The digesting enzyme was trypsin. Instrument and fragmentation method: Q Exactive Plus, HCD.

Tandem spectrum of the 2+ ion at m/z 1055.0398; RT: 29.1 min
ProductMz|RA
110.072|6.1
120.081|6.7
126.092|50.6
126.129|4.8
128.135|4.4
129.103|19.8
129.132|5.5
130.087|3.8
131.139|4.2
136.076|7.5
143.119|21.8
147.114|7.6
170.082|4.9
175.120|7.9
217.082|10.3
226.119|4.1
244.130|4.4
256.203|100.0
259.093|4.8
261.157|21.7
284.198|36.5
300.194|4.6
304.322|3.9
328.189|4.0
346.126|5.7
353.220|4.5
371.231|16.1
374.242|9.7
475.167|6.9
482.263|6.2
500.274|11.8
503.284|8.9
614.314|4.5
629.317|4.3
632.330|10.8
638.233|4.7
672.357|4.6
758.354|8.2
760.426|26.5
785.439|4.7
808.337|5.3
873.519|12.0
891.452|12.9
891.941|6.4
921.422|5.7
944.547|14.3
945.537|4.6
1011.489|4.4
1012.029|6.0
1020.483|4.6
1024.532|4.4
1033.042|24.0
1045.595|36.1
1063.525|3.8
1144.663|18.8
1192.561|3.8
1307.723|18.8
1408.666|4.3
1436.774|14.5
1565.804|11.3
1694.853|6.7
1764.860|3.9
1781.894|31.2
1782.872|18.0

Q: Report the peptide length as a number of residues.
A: Its length is 17 residues.

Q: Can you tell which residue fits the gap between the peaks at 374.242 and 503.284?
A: Here the gap is 129.042, a match for glutamate (E) with its residue mass of 129.043.

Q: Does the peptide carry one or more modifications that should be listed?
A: Yes, the peptide is modified: malonylation on K1.

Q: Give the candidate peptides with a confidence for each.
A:
* K(mal)ISEEEYVTAIKEEINK (99%)

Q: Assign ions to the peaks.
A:
129.103,y1-H2O
130.087,y1-NH3
136.076,imm(Y)
147.114,y1
244.130,y2-NH3
261.157,y2
300.194,a2
328.189,b2
346.126,int SEE
353.220,int IKE-H2O
371.231,int IKE
374.242,y3
475.167,int SEEE
500.274,int IKEE
503.284,y4
614.314,y5-H2O
632.330,y5
760.426,y6
891.452,y15^2+
891.941,y15^2+ isotope
944.547,y8
945.537,y8 isotope
1045.595,y9
1144.663,y10
1307.723,y11
1436.774,y12
1565.804,y13
1694.853,y14
1764.860,y15-NH3
1781.894,y15
1782.872,y15 isotope

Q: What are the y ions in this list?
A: y1, y2, y3, y4, y5, y6, y8, y9, y10, y11, y12, y13, y14 and y15.